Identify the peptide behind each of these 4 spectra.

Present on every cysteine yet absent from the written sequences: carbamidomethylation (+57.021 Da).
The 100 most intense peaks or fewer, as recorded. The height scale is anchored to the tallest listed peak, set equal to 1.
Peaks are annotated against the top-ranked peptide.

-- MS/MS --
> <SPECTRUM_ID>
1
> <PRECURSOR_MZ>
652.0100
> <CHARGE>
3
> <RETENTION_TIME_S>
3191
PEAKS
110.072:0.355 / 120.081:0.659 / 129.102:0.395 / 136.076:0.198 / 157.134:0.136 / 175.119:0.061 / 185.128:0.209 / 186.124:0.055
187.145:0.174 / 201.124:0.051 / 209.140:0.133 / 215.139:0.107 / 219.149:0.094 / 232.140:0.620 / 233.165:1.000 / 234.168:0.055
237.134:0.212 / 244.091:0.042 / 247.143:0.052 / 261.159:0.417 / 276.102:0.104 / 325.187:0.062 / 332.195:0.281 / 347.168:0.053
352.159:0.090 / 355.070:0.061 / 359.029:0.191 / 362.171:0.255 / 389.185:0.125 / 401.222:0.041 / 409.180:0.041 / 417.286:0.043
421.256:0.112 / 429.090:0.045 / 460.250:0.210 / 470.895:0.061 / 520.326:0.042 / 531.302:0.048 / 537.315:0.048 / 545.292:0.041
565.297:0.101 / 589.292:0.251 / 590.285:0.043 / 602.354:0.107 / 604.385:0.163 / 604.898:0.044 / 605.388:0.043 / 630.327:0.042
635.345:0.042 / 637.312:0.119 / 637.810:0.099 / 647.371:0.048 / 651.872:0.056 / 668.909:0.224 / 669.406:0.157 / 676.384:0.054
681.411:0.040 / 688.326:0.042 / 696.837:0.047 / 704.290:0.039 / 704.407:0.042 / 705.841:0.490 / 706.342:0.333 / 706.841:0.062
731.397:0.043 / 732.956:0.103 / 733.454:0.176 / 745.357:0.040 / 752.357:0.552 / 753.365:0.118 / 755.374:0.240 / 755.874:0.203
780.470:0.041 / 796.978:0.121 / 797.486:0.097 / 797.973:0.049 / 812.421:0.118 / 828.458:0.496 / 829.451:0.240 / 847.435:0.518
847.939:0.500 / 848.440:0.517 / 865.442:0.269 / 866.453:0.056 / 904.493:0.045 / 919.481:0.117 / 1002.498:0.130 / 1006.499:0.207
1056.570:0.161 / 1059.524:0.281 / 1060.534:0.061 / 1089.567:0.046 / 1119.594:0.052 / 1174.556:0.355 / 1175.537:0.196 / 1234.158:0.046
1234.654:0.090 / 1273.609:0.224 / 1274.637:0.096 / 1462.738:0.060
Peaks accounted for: 233.165 a2 | 120.081 immonium F | 232.140 y2 | 752.357 y6 | 847.435 y15 2+ | 848.440 y15 2+ 2nd isotope | 847.939 y15 2+ isotope | 705.841 y12 2+ | 261.159 b2 | 1174.556 y10 | 110.072 immonium H | 706.342 y12 2+ isotope | 1059.524 y9 | 332.195 b3 | 865.442 y7 | 589.292 y5 | 755.374 y13 2+ | 1273.609 y11 | 237.134 internal VH | 460.250 y4 | 185.128 internal IA | 755.874 y13 2+ isotope | 136.076 immonium Y | 157.134 internal IA-CO | 209.140 internal VH-CO | 1002.498 y8 | 637.312 y11 2+ | 753.365 y6 isotope | 421.256 internal ALVH | 565.297 y15 3+ | 637.810 y11 2+ isotope | 352.159 internal HVD | 706.841 y12 2+ 2nd isotope | 175.119 y1 | 1060.534 y9 isotope | 866.453 y7 isotope | 234.168 a2 isotope | 347.168 y3 | 696.837 y12-H2O 2+ | 780.470 b7 | 545.292 b10 2+ | 409.180 internal HVDG | 681.411 b6
Candidates, best first:
1. FIALVHVDGHLYELDGR, confident

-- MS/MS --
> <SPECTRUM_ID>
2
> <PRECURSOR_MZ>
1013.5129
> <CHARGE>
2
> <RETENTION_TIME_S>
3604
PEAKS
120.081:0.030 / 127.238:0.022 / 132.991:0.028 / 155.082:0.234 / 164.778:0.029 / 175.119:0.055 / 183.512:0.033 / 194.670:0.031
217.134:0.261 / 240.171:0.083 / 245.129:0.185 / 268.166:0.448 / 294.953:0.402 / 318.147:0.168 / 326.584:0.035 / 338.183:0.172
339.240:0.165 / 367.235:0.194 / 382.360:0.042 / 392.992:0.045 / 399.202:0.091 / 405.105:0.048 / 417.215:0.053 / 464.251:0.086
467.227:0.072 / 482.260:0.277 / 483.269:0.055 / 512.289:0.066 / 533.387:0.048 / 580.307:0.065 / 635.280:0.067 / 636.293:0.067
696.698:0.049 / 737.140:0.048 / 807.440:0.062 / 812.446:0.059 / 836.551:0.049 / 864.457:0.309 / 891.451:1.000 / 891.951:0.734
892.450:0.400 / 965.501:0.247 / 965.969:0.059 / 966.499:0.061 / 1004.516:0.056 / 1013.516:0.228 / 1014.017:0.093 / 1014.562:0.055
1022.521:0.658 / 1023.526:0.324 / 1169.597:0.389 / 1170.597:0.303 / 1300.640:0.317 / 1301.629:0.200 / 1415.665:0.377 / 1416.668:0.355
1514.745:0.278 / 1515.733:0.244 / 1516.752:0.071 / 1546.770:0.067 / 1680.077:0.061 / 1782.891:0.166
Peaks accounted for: 891.451 y17 2+ | 891.951 y17 2+ isotope | 1022.521 y10 | 268.166 internal PGI | 892.450 y17 2+ 2nd isotope | 1169.597 y11 | 1415.665 y13 | 1416.668 y13 isotope | 1023.526 y10 isotope | 1300.640 y12 | 864.457 y8 | 1170.597 y11 isotope | 1514.745 y14 | 482.260 internal PGIVD | 217.134 a2 | 965.501 y9 | 155.082 internal PG | 1013.516 p 2+ | 367.235 internal PGIV | 245.129 b2 | 338.183 y2 | 1014.017 p 2+ isotope | 399.202 b4 | 467.227 y3 | 512.289 b5 | 580.307 y4 | 807.440 y7 | 966.499 y9 isotope | 1004.516 p-H2O 2+ | 175.119 y1 | 120.081 immonium F
Candidates, best first:
1. PFPGIVDMFGTGGGLLEYR, confident

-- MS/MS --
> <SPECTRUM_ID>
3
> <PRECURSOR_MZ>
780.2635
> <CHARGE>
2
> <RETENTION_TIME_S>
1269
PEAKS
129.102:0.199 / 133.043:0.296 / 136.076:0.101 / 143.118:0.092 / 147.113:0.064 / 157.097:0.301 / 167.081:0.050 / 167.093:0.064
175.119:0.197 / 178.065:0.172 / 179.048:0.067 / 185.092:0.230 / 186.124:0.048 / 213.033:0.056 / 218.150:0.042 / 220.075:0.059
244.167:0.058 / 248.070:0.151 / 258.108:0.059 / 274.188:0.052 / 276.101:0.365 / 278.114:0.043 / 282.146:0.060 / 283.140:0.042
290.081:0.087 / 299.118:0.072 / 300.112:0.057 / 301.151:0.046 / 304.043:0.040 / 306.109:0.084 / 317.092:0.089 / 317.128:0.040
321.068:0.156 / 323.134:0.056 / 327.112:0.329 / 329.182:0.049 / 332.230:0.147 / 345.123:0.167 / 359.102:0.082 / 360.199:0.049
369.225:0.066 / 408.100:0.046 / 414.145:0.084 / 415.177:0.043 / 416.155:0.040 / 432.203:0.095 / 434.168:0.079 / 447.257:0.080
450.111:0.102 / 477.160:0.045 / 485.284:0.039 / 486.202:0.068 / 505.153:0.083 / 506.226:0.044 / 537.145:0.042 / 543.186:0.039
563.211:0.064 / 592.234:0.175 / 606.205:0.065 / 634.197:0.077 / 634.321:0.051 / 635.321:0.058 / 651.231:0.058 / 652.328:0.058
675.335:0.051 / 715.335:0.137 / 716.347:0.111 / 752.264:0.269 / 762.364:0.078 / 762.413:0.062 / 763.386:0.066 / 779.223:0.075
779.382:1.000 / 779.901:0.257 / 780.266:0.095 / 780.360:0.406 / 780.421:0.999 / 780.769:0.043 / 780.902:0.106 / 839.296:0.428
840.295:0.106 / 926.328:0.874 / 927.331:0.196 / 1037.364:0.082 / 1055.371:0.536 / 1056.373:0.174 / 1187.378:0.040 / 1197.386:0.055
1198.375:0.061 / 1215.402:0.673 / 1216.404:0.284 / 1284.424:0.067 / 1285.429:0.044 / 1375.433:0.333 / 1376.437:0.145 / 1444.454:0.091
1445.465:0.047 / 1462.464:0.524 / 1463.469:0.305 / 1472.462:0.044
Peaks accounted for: 926.328 y7 | 1215.402 y9 | 1055.371 y8 | 1462.464 y11 | 839.296 y6 | 276.101 y2 | 1375.433 y10 | 327.112 b3-H2O | 1463.469 y11 isotope | 157.097 a2 | 133.043 immonium C(cam) | 1216.404 y9 isotope | 752.264 y5 | 185.092 b2 | 927.331 y7 isotope | 592.234 y4 | 1056.373 y8 isotope | 345.123 b3 | 321.068 internal CC | 248.070 internal SC | 1376.437 y10 isotope | 840.295 y6 isotope | 450.111 internal CCE | 780.266 p 2+ | 432.203 y3 | 1444.454 y11-H2O | 290.081 internal CE | 505.153 b4 | 1037.364 y8-H2O | 634.197 b5 | 1284.424 b10 | 179.048 y1 | 606.205 a5 | 1198.375 y9-NH3 | 220.075 internal SC-CO | 1197.386 y9-H2O | 167.081 b2-H2O | 1445.465 y11-H2O isotope | 408.100 internal SCC | 477.160 a4 | 1285.429 b10 isotope | 415.177 y3-NH3 | 780.769 p 2+ isotope | 537.145 internal SCCE | 317.128 a3
Candidates, best first:
1. PSCCESSCCRPC, confident

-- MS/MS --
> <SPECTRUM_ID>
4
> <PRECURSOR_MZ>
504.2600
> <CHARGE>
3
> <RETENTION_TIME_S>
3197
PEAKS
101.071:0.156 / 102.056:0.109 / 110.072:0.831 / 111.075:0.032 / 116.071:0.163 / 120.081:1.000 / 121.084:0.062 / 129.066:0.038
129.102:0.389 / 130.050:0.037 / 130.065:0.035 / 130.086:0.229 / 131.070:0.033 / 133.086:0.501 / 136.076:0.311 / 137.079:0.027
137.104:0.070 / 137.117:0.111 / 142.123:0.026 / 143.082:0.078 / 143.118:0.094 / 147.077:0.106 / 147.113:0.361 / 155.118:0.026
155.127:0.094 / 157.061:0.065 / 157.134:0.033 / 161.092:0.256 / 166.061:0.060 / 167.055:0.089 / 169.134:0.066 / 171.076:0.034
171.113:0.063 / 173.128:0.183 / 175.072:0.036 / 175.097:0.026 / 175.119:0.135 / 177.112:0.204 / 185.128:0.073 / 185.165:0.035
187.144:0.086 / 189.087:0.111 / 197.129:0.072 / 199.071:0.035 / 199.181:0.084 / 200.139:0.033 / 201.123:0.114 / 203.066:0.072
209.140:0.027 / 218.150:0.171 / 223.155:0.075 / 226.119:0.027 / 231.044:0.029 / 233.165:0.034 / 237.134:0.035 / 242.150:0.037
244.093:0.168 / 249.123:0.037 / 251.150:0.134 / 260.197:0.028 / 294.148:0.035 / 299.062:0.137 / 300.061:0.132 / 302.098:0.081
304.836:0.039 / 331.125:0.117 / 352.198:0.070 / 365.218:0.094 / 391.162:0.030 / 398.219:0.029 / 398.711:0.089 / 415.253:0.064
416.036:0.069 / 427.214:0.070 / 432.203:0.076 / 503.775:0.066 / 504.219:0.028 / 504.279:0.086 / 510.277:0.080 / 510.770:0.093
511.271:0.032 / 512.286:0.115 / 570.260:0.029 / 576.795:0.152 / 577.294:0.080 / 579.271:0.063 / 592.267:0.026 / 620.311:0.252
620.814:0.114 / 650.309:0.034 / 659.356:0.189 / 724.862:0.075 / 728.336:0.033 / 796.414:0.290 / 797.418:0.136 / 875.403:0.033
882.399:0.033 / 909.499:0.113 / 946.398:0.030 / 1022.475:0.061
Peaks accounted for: 120.081 immonium F | 110.072 immonium H | 129.102 y1-H2O | 147.113 y1 | 796.414 y6 | 620.311 y10 2+ | 130.086 y1-NH3 | 659.356 y5 | 218.150 y2 | 101.071 immonium Q | 576.795 y9 2+ | 797.418 y6 isotope | 331.125 internal SDQ | 512.286 y4 | 620.814 y10 2+ isotope | 201.123 y2-NH3 | 909.499 y7 | 143.118 a1 | 365.218 y3 | 510.770 y8-NH3 2+ | 398.711 y6 2+ | 577.294 y9 2+ isotope | 432.203 internal HFF | 171.113 b1 | 579.271 internal HFFF | 121.084 immonium F isotope | 200.139 y2-H2O | 511.271 y8-NH3 2+ isotope | 111.075 immonium H isotope | 398.219 internal IHF
Candidates, best first:
1. (+42.01)-KTSDQIHFFFAK, fairly confident

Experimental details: The sample is from Homo sapiens. Fragmentation by HCD.